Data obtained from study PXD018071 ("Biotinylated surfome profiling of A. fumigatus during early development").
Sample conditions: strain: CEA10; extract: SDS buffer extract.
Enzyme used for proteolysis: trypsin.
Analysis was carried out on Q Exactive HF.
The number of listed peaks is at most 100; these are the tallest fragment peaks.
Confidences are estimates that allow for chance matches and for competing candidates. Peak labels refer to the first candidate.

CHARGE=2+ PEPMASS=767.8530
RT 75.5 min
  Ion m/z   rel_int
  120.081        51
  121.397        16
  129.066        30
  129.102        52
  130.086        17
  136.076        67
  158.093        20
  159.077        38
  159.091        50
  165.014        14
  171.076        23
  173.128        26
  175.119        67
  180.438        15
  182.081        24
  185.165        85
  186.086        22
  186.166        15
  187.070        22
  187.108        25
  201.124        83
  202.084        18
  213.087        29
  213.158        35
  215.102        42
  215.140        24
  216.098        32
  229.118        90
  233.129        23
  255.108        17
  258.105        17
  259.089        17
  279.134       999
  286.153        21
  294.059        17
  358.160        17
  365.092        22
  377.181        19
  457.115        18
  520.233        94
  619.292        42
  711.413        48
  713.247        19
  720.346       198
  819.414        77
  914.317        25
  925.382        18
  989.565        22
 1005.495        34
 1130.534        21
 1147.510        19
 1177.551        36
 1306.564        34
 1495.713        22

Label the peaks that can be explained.
y6 at 720.346, y4 at 520.233, b2 at 229.118, a2 at 201.124, y7 at 819.414, y1 at 175.119, immonium W at 159.091, y5 at 619.292, y10 at 1177.551, y8 at 1005.495, y1-17 at 158.093, b3 at 358.160

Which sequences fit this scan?
VEEGDWVTVGQC[+57.0215]R [0.99]

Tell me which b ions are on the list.
b2 and b3.

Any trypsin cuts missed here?
No missed sites.

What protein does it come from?
Ribosomal 40S subunit protein S11A (RPS11A, A0A229YA18), residues 121 to 133.

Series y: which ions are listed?
y1, y4, y5, y6, y7, y8 and y10.